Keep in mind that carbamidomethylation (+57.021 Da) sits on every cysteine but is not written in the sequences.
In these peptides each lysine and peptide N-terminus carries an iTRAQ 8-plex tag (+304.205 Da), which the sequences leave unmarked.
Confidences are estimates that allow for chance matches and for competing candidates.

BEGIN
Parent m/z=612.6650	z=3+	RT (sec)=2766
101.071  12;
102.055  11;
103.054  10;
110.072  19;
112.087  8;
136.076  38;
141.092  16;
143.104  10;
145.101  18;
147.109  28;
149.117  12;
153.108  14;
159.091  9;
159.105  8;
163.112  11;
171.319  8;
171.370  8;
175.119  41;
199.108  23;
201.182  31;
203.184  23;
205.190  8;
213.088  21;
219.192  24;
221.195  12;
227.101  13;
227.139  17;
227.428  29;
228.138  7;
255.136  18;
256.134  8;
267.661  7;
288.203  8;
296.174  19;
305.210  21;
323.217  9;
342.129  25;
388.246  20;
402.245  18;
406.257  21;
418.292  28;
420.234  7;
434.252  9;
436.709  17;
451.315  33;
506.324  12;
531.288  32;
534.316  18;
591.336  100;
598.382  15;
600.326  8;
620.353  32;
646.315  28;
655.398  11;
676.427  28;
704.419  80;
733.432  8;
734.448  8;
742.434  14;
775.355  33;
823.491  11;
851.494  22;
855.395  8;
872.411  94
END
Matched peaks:
175.12: y1
288.20: y2
402.25: y3
531.29: y4
646.32: y5
775.36: y6
872.41: y7
436.71: y7 2+
406.26: b1
534.32: b2
591.34: b3
704.42: b4
851.49: b5
506.32: a2
676.43: a4
823.49: a5
199.11: internal PE-CO
227.10: internal PE
342.13: internal PED
101.07: imm Q
102.06: imm E
112.09: imm R-NH3
305.21: cleaved tag
Best hit: TQGLFLPEDENLR (99%)
Elemental formula: C74[13C]7H130N21[15N]O26
Calculated monoisotopic mass: 1834.9732 Da
Share of listed intensity explained: 51%
Backbone bonds with an ion: 12 of 12
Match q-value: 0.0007
Organism: Capra hircus
Measured neutral mass: 1834.973 Da
Order not shown by the fragments: none

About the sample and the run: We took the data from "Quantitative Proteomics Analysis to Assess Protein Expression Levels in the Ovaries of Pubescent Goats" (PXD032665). The sample was obtained from Capra hircus. Sample conditions: strain: Anhui white goat; material: ovary; itraq mix: prepubertal and pubertal ovaries. Proteins were proteolysed with trypsin. Measurements were performed with Q Exactive HF as the instrument.